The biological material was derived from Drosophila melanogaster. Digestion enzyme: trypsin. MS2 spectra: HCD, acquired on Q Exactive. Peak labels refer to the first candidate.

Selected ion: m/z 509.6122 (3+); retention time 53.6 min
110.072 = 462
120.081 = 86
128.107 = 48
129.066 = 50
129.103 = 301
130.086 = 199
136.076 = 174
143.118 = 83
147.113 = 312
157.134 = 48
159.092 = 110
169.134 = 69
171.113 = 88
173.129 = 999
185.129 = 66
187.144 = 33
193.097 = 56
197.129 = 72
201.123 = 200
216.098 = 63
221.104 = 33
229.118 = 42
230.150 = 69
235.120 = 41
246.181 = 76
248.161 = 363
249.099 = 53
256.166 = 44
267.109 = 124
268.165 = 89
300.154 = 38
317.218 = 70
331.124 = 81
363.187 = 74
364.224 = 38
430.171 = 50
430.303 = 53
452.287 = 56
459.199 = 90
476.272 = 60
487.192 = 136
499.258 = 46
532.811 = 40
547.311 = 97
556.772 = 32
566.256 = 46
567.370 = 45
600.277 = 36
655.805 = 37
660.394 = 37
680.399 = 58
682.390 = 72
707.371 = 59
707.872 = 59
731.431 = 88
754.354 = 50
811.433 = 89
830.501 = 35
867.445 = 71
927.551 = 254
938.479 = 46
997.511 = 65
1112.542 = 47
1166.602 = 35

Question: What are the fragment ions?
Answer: y1 +K 147.11; y2 +T 248.16; y3 +D 363.19; y4 +L 476.27; y5 +A 547.31; y6 +I 660.39; y7 +A 731.43; y8 +V 830.50; y9 +P 927.55; y10++ +H 532.81; y13++ +GYE 707.37; b2 +LG 171.11; b5 +YEH 600.28; b8 +PVA 867.45; y1-H2O 129.10; y1-NH3 130.09; y2-H2O 230.15; a2 143.12; internal-AIA 256.17; internal-PVA 268.17; internal-ALD 300.15; internal-YEH 430.17; internal-PVAIA 452.29; internal-GYEH 487.19; H immonium 110.07; Y immonium 136.08; y13++ isotope 707.87

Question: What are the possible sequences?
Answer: LGYEHPVAIALDTK [99%]

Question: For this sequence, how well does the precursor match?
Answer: Calculation gives m/z 509.6120, hence an error of +0.5 ppm.

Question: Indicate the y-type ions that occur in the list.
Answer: y1, y2, y3, y4, y5, y6, y7, y8, y9, y10 and y13.

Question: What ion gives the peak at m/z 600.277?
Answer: Identity of m/z 600.277: b5 - the first 5 residues (LGYEH), charge 1+.